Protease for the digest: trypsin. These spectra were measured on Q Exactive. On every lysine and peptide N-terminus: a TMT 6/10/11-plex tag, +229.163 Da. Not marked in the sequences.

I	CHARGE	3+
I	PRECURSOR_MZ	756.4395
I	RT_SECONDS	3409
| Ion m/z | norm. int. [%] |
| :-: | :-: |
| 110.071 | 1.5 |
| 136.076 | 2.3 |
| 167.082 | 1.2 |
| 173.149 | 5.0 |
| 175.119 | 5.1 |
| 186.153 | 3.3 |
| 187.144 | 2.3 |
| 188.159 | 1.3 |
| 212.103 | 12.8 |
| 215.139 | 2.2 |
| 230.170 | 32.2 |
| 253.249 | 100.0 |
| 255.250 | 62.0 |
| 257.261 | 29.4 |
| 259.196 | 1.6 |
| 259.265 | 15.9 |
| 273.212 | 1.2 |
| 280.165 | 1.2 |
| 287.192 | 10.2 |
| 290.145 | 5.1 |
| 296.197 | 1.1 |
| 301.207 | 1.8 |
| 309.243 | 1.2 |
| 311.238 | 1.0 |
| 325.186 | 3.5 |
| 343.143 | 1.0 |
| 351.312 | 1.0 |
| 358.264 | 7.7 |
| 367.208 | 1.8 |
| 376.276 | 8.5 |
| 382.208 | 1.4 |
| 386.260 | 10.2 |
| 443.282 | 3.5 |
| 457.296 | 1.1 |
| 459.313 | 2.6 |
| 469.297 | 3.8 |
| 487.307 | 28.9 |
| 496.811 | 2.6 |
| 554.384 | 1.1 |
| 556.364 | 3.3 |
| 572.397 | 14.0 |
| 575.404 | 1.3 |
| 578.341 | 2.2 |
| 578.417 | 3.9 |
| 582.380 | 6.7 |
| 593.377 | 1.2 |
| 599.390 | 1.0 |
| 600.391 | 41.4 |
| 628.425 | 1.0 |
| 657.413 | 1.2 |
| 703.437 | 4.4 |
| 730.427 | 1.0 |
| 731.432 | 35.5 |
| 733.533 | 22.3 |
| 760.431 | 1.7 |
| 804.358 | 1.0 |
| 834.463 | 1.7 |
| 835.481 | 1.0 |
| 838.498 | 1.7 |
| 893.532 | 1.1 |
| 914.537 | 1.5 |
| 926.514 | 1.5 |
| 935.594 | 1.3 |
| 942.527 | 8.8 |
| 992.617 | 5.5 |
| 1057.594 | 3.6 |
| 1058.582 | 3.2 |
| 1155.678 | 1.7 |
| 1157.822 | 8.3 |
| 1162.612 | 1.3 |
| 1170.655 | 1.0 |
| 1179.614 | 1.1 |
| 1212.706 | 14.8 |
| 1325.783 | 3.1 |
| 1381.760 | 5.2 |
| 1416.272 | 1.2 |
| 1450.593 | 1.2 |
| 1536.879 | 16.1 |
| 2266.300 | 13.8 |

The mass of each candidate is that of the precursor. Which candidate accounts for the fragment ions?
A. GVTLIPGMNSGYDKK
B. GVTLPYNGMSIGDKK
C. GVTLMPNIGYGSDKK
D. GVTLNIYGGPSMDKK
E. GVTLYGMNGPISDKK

(C)
b and y ions with a match: 9 for A, 8 for B, 17 for C, 7 for D and 8 for E.

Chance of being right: 0.99
Peak assignments: 376.276 -> y1 | 733.533 -> y2 | 935.594 -> y4 | 992.617 -> y5 | 496.811 -> y5++ | 1155.678 -> y6 | 578.341 -> y6++ | 1212.706 -> y7 | 1325.783 -> y8 | 1536.879 -> y10 | 834.463 -> y11++ | 287.192 -> b1 | 386.260 -> b2 | 487.307 -> b3 | 600.391 -> b4 | 731.432 -> b5 | 942.527 -> b7 | 760.431 -> y10-NH3++ | 469.297 -> b3-H2O | 582.380 -> b4-H2O | 259.196 -> a1 | 358.264 -> a2 | 459.313 -> a3 | 572.397 -> a4 | 703.437 -> a5 | 914.537 -> a7 | 325.186 -> internal PNI | 343.143 -> internal MPN | 382.208 -> internal PNIG | 136.076 -> Y immonium | 230.170 -> cleaved tag